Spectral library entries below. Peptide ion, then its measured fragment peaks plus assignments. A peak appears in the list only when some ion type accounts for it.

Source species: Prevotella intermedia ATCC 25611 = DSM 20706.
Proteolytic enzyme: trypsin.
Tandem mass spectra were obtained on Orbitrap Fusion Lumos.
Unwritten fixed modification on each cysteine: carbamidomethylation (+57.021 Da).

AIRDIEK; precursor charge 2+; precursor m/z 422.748
	{84.044, 75} <E-H2O immonium>
	{84.080, 444} <K-NH3 immonium>
	{86.096, 999} <L/I immonium>
	{101.107, 29} <K immonium>
	{102.055, 266} <E immonium>
	{112.087, 27} <R-NH3 immonium>
	{129.102, 722} <y1-H2O>
	{130.086, 632} <y1-NH3>
	{147.113, 596} <y1>
	{157.133, 584} <a2>
	{185.128, 368} <b2>
	{228.632, 58} <b4++>
	{258.145, 115} <y2-H2O>
	{276.156, 62} <y2>
	{341.230, 77} <b3>
	{387.229, 27} <y6++>
	{389.240, 59} <y3>
	{413.742, 33} <parent-H2O++>
	{439.230, 65} <b4-NH3>
	{456.257, 697} <b4>
	{541.346, 227} <a5>
	{552.316, 24} <b5-NH3>
	{569.341, 318} <b5>
	{660.370, 57} <y5>
	{670.388, 405} <a6>
	{698.383, 471} <b6>
Assignment confidence: 99%

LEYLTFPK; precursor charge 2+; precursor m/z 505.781
	{86.096, 996} <L/I immonium>
	{102.055, 173} <E immonium>
	{129.102, 70} <y1-H2O>
	{136.075, 252} <Y immonium>
	{147.112, 107} <y1>
	{215.139, 999} <a2>
	{226.155, 100} <y2-H2O>
	{243.134, 565} <b2>
	{244.165, 931} <y2>
	{249.160, 93} <int YL-CO>
	{277.155, 126} <int YL>
	{378.203, 159} <a3>
	{391.234, 224} <y3>
	{406.199, 81} <b3>
	{492.282, 293} <y4>
	{605.366, 208} <y5>
	{768.430, 905} <y6>
	{897.473, 290} <y7>
Assignment confidence: 99%

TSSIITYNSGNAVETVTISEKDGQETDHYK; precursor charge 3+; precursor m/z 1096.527
	{129.102, 239} <y1-H2O>
	{136.075, 145} <Y immonium>
	{147.112, 167} <y1>
	{171.076, 116} <b2-H2O>
	{173.128, 115} <int SI-CO>
	{189.087, 115} <b2>
	{201.123, 128} <int SI>
	{215.139, 148} <int IT>
	{258.108, 999} <b3-H2O>
	{265.118, 93} <int TY>
	{276.119, 262} <b3>
	{301.129, 112} <int HY>
	{310.175, 114} <y2>
	{330.141, 93} <int SGNA>
	{361.208, 209} <a4>
	{371.192, 771} <b4-H2O>
	{389.203, 282} <b4>
	{416.156, 147} <int DHY>
	{447.235, 307} <y3>
	{663.309, 143} <y5>
	{792.354, 99} <y6>
	{977.432, 444} <y8>
	{1092.459, 275} <y9>
	{1161.047, 131} <y21++>
	{1220.554, 188} <y10>
	{1253.073, 103} <y23-NH3++>
	{1261.585, 147} <y23++>
	{1349.595, 114} <y11>
	{1393.639, 214} <y25++>
	{1436.629, 523} <y12>
	{1549.709, 174} <y13>
	{1650.759, 413} <y14>
	{1749.816, 96} <y15>
	{1850.870, 117} <y16>
	{1851.880, 179} <y16 isotope>
	{1979.917, 129} <y17>
Assignment confidence: 99%